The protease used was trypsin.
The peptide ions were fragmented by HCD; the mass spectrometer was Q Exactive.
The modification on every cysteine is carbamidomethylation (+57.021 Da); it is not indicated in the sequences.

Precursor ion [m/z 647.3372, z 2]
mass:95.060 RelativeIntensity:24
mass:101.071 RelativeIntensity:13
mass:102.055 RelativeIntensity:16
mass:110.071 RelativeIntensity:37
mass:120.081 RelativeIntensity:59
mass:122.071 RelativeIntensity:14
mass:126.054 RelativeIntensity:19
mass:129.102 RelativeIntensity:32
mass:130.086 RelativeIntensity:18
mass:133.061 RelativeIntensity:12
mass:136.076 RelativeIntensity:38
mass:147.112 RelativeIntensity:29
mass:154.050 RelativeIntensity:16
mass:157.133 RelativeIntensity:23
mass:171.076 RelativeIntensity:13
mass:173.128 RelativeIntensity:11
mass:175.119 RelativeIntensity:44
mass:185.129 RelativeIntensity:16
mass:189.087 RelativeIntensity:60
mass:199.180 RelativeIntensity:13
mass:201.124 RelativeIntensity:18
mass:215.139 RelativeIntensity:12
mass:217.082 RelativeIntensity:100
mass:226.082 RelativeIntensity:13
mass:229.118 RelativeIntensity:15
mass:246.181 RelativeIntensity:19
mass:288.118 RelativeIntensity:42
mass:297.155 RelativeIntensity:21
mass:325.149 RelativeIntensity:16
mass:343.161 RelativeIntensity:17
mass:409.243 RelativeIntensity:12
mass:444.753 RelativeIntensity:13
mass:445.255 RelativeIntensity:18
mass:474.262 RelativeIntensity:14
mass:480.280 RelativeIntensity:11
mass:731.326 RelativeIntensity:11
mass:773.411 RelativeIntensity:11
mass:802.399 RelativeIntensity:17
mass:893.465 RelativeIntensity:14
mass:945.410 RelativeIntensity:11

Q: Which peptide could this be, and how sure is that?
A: SEALNDLAAYVK
Posterior probability: 0.99
Also possible: nothing close

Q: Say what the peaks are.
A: b2 217.082, a2 189.087, b3 288.118, imm. Y 136.076, y1-H2O 129.102, y1 147.112, y2 246.181, y1-NH3 130.086, int. LND 343.161, imm. E 102.055, y8 893.465, y3 409.243, y4 480.280

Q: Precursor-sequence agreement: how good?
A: m/z calculated: 647.3379. Resulting error: -1.1 ppm.

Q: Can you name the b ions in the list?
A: b2 and b3.

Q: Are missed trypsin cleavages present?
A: Zero missed sites.